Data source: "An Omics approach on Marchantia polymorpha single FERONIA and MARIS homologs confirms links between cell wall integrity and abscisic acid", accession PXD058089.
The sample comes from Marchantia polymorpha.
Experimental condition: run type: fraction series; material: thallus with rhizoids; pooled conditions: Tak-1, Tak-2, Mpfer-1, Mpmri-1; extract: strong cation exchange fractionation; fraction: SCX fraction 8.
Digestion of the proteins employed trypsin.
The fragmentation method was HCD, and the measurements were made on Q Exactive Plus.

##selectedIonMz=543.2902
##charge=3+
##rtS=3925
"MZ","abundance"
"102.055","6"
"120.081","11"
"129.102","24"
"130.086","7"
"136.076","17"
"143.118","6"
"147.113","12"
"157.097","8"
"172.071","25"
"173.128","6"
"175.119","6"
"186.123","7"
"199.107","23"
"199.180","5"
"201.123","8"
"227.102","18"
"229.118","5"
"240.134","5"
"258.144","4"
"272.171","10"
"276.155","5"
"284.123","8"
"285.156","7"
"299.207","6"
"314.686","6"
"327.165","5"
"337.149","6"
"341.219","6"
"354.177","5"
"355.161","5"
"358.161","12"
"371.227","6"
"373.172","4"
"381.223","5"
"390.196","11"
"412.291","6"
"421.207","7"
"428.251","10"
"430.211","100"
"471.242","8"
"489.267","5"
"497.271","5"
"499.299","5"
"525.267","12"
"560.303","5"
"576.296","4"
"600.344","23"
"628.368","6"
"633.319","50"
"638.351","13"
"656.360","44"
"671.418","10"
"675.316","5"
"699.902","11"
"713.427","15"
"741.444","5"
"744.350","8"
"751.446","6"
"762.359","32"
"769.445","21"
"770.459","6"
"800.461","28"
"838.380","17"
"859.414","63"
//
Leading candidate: GKIEDLLPEGSVNEK [near certain, 99%]
Mods: none
Chemical formula: C70H118N18O26
Theoretical neutral mass: 1626.8465 Da
Matched intensity: 66%
Bond coverage: 12 of 14
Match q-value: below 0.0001
Observed mass: 1626.849 Da
Order taken from the database: G1-K2, D5-L6
Peak identities: y(1) (147.113); y(2) (276.155); y(3) (390.196); y(4) (489.267); y(5) (576.296); y(6) (633.319); y(7) (762.359); y(8) (859.414); y(8)^2+ (430.211); b(2) (186.123); b(3) (299.207); b(4) (428.251); b(6) (656.360); b(7) (769.445); y(1)-H2O (129.102); y(1)-NH3 (130.086); y(2)-H2O (258.144); y(3)-NH3 (373.172); y(7)-H2O (744.350); y(8)-H2O^2+ (421.207); b(5)-H2O (525.267); b(6)-H2O (638.351); a(6) (628.368); a(7) (741.444); internal PE-CO (199.107); internal DL-CO (201.123); internal PE (227.102); internal DL (229.118); internal PEG (284.123); internal IED (358.161); internal KIE (371.227); internal IEDL (471.242); immonium E (102.055)
Likely also present: GNLSITNLPR (2+), giving b(2) (172.071); y(1) (175.119); y(2) (272.171); b(3) (285.156); y(4) (499.299); y(5) (600.344); y(6) (713.427); y(7) (800.461)